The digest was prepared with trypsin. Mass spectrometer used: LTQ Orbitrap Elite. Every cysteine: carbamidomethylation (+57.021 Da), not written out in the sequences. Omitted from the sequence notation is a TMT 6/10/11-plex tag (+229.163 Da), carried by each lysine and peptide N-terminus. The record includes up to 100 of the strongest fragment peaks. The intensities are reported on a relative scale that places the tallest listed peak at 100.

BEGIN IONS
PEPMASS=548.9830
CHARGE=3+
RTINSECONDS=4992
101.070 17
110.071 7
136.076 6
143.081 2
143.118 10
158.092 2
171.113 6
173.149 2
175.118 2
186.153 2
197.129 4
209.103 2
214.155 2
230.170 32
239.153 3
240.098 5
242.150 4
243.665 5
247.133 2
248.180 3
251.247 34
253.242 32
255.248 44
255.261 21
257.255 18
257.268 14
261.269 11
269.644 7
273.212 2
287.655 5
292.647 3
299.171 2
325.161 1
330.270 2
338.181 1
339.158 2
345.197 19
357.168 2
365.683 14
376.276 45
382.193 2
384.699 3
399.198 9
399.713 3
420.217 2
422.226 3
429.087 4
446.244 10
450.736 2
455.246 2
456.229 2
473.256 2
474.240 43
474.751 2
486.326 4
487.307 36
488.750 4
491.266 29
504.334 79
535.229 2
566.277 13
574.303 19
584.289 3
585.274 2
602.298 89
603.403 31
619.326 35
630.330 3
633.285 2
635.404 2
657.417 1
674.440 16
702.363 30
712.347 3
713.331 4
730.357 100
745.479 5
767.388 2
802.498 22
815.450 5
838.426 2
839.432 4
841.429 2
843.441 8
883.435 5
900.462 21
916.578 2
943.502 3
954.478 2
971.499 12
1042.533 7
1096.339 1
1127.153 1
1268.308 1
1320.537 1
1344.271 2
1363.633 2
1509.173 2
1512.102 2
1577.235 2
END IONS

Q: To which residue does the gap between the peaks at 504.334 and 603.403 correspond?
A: Observed 99.069, residue mass 99.068, matched to valine (V).

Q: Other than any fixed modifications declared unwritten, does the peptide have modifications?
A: No, none to report.

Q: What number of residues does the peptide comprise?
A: Peptide length = 11 residues.

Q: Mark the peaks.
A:
ion	m/z
imm. Q	101.07
AA internal	143.08
IG-CO internal	143.12
IG internal	171.11
QI-CO internal	214.16
cleaved tag	230.17
QI internal	242.15
QIG internal	299.17
b1	345.20
y1	376.28
a2	446.24
b2-H2O	456.23
b2	474.24
y2-H2O	486.33
y2-NH3	487.31
y2	504.33
a3	574.30
b3-H2O	584.29
b3-NH3	585.27
b3	602.30
y3	603.40
y4-NH3	657.42
y4	674.44
a4	702.36
b4-H2O	712.35
b4-NH3	713.33
b4	730.36
y5	745.48
y6	802.50
a5	815.45
b5	843.44
b6-NH3	883.44
b6	900.46
a7	943.50
b7-NH3	954.48
b7	971.50
b8	1042.53

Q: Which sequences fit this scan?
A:
  DEQQIGAAVQK, confident

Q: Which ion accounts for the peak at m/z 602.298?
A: The ion observed at m/z 602.298 is b3. It represents the first 3 residues (DEQ), charge 1+.

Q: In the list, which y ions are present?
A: y1, y2, y3, y4, y5 and y6.

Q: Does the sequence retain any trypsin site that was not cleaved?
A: Missed sites: 0.

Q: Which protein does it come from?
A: Hydroxysteroid dehydrogenase-like protein 2 (A0A3Q2CZ52), residues 77 to 87 (shared; other genes: 1).